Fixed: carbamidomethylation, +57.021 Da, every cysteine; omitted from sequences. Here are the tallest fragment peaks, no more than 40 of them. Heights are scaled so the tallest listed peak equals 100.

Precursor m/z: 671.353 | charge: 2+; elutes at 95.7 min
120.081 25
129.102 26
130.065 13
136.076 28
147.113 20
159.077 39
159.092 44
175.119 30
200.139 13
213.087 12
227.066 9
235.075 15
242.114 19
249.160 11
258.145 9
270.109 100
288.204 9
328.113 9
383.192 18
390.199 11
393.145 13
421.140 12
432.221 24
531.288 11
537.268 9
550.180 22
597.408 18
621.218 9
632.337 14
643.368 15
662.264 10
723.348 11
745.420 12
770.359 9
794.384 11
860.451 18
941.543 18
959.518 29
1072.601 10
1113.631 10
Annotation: 270.11 is b2; 959.52 is y9; 129.10 is y1-H2O; 432.22 is y4; 147.11 is y1; 242.11 is a2; 860.45 is y8; 383.19 is b3; 632.34 is y6; 745.42 is y7; 531.29 is y5; 1072.60 is y10; 258.15 is int TVG
Likeliest peptide: [Delta:H(2)C(2)]-DQIVDLTVGNNK [very likely, 85%]
PTMs: an acetaldehyde adduct on the N-terminus | Intensity explained: 42% | Backbone bonds with an ion: 8 of 11 | Taxon: Homo sapiens

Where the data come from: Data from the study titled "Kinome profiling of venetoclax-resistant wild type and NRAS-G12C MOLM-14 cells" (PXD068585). The biological material was derived from Homo sapiens. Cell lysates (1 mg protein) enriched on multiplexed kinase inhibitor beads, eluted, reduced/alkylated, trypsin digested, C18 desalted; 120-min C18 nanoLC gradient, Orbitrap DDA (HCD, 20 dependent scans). Experimental condition: strain: MOLM-14; material: cells; genotype: NRAS G12C; extract: multiplexed kinase inhibitor bead enrichment. Enzyme: trypsin. MS2 spectra: HCD, acquired on Q Exactive HF.